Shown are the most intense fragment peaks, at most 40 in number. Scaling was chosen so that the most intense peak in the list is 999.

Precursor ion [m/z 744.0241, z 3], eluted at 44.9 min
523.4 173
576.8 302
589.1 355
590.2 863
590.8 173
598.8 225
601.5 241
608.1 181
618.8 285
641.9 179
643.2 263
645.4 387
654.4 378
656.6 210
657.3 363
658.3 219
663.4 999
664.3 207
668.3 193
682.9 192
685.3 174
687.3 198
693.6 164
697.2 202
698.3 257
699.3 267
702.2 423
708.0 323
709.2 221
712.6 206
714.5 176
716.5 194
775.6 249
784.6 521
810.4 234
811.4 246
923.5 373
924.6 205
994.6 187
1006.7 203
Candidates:
* LNHPAPDFNETALM(ox)PNGTFK (prob. 90%)
Mods: oxidation on M14; Monoisotopic mass: 2229.0525 Da; Matched intensity: 30%; Cleavages seen: 4 of 19; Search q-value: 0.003; Measured neutral mass: 2229.050 Da; Order not fixed by the main ion series: L1-T11, P15-K20
Fragment matches:
m/z 618.8: b11++
m/z 654.4: b12++
m/z 663.4: y6
m/z 664.3: y6 13C
m/z 784.6: b14++
m/z 810.4: y7
m/z 923.5: y8
m/z 924.6: y8 13C
m/z 994.6: y9

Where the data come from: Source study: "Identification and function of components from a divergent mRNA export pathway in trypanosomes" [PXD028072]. Sample organism: Trypanosoma cruzi Dm28c. The study looks for protein interactors of the mRNA export factors TcSub2 and TceIF4AIII in Trypanosoma cruzi, to find new parts of the trypanosome mRNA maturation and export machinery. Each bait purification is paired with a wild-type control purification. The protease used was trypsin. Data acquired on LTQ Orbitrap XL ETD. Expect fragment mass errors of up to 0.5 m/z.